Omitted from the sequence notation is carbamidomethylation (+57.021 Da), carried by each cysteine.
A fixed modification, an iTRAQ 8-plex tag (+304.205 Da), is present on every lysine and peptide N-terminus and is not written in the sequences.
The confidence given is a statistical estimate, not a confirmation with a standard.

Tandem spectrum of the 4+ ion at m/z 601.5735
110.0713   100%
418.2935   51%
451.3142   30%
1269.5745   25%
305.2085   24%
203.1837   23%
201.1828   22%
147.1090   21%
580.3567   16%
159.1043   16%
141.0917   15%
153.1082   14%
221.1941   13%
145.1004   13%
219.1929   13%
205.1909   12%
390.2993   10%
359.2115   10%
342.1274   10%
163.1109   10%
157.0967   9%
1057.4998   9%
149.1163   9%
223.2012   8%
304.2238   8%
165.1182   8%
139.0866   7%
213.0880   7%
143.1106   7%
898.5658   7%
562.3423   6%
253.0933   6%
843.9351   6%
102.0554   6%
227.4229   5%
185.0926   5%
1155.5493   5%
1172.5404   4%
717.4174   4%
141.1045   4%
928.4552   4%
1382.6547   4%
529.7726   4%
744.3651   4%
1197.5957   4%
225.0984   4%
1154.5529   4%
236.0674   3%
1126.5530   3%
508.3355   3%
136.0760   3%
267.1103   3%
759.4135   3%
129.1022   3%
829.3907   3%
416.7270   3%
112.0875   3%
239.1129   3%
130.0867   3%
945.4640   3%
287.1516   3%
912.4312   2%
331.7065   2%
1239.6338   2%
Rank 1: IPDEVFRPSPEDHEK - secure
Modifications: only the fixed ones
Chemical formula: C93[13C]14H167N27[15N]2O33
Monoisotopic mass: 2402.2691 Da
Backbone bonds with an ion: 7 of 14
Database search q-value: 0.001
Precursor neutral mass: 2402.265 Da
Fragment ions: [(102.0554, "imm(E)"), (110.0713, "imm(H)"), (112.0875, "imm(R-NH3)"), (305.2085, "whole tag"), (342.1274, "PDE internal"), (359.2115, "y3^2+"), (390.2993, "a1"), (416.7270, "y4^2+"), (418.2935, "b1"), (451.3142, "y1"), (529.7726, "y6^2+"), (562.3423, "y2-H2O"), (580.3567, "y2"), (717.4174, "y3"), (744.3651, "PDEVFR internal"), (759.4135, "b4"), (843.9351, "b12^2+")]

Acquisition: The sample under study is from Capra hircus. Sample details: strain: Anhui white goat; material: ovary; itraq mix: prepubertal and pubertal ovaries. Protease: trypsin. Spectrometer: Q Exactive HF.